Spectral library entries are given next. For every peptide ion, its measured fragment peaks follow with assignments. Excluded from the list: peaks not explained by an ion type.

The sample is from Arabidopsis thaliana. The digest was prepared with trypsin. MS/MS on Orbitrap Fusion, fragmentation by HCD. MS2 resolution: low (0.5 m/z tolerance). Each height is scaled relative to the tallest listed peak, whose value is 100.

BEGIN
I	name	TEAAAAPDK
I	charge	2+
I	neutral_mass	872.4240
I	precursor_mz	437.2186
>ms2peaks
203.10 (71%) [a2]
214.05 (9%) [b2-NH3]
231.10 (38%) [b2]
245.12 (6%) [y2-NH3]
262.10 (20%) [y2]
359.17 (100%) [y3]
501.39 (10%) [y5]
572.42 (7%) [y6]
643.35 (41%) [y7]
644.47 (19%) [y7 13C]
END
Probability correct: 99%

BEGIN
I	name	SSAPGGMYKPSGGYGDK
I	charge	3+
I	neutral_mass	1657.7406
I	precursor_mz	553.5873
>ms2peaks
228.08 (39%) [b3-H2O]
246.13 (11%) [b3]
315.16 (15%) [a4]
343.17 (27%) [b4]
390.86 (39%) [y8(2+)]
472.25 (100%) [y14(3+)]
532.69 (21%) [b11(2+)]
596.21 (13%) [y6]
650.05 (11%) [y13-H2O(2+)]
658.71 (52%) [y13(2+)]
683.37 (20%) [y7]
684.29 (10%) [y7 13C]
707.31 (84%) [y14(2+)]
742.72 (22%) [y15(2+)]
762.47 (9%) [y8-H2O]
763.41 (9%) [y8-NH3]
780.46 (97%) [y8]
781.42 (48%) [y8 13C]
908.53 (24%) [y9]
1071.49 (9%) [y10]
END
Probability correct: 99%

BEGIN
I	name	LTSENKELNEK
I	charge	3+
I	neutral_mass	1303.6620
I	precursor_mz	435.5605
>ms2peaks
215.06 (34%) [b2]
276.14 (44%) [y2]
337.05 (23%) [b6(2+)]
380.79 (30%) [y6(2+)]
390.29 (70%) [y3]
438.09 (43%) [y7(2+)]
503.32 (67%) [y4]
545.84 (84%) [y9(2+)]
596.26 (37%) [y10(2+)]
632.43 (100%) [y5]
633.30 (29%) [y5 13C]
760.36 (66%) [y6]
874.43 (61%) [y7]
875.37 (36%) [y7 13C]
END
Probability correct: 99%